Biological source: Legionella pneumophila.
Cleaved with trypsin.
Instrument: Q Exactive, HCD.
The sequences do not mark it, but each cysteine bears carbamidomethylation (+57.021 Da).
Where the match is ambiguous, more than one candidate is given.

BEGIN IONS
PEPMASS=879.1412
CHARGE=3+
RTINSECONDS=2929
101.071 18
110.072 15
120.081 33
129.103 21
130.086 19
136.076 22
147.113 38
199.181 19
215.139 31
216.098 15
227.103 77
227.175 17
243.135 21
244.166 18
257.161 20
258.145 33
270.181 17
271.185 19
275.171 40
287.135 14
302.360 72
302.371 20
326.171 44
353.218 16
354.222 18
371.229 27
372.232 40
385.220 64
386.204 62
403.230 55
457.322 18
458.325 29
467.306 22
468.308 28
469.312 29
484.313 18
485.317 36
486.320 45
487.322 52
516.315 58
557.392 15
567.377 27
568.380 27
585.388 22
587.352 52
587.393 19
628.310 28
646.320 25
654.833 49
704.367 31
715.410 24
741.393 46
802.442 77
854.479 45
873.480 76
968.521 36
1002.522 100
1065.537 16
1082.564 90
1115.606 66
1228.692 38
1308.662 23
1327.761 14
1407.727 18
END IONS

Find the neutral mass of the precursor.
Applying (m/z − 1.00728) × 3 yields 2634.402 Da.

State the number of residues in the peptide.
It contains 23 residues.

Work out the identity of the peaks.
y1 +K 147.113
y2 +Q 275.171
y3 +Q 403.230
y4 +L 516.315
y5 +A 587.352
y6 +Q 715.410
y7 +S 802.442
y8 +A 873.480
y9 +E 1002.522
y10 +L 1115.606
y11 +L 1228.692
y12 +V 1327.761
b5 628.310
b6 +L 741.393
b7 +I 854.479
b8 +N 968.521
b9 +N 1082.564
b11 +PE 1308.662
b11++ 654.833
b12 +V 1407.727
b12++ 704.367
y1-H2O 129.103
y1-NH3 130.086
y2-H2O 257.161
y2-NH3 258.145
y3-H2O 385.220
y3-NH3 386.204
b9-NH3 1065.537
b11-NH3++ 646.320
int. LI-CO 199.181
int. LE-CO 215.139
int. SQ 216.098
int. PE 227.103
int. LI 227.175
int. LE 243.135
int. ASQ 287.135
int. PEV 326.171
immonium Q 101.071
immonium H 110.072
immonium Y 136.076

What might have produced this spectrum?
VIHDYLINNPEVLLEASQALQQK
Chance of being right: 0.99
Alternatives: none

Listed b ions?
b5, b6, b7, b8, b9, b11 and b12.